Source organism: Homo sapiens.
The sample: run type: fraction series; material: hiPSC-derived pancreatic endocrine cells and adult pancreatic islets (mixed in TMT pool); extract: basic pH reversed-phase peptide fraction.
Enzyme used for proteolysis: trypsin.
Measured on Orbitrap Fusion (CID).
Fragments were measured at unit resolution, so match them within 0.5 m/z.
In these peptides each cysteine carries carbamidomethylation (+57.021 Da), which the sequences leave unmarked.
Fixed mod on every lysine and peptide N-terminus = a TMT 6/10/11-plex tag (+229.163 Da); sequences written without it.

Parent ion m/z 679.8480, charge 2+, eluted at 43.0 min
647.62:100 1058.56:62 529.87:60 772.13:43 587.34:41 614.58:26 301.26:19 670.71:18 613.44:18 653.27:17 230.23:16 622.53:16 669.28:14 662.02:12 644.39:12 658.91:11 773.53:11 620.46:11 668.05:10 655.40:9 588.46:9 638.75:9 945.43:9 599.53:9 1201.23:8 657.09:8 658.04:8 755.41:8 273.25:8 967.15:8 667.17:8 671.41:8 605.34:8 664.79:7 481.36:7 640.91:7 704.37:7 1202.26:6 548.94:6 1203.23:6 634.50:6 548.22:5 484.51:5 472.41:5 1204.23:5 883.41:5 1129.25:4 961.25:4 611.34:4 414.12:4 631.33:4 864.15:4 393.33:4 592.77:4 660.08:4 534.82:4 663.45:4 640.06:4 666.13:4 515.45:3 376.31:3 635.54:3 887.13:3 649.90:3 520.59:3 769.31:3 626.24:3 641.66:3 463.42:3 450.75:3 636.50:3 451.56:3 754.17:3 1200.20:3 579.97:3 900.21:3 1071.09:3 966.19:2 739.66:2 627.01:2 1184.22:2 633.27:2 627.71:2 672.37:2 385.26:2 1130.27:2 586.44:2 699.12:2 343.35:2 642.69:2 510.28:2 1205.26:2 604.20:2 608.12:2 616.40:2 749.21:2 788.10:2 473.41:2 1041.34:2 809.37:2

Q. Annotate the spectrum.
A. 273.25 a1, 301.26 b1, 385.26 y3-NH3, 529.87 y10^2+, 647.62 y6, 655.40 b4, 670.71 precursor-H2O^2+, 704.37 y7, 769.31 b6, 1058.56 y10

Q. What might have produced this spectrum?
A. {"APPCGGMGNLR": 0.99}

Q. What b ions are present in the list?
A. b1, b4 and b6.

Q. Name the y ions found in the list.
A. y6, y7 and y10.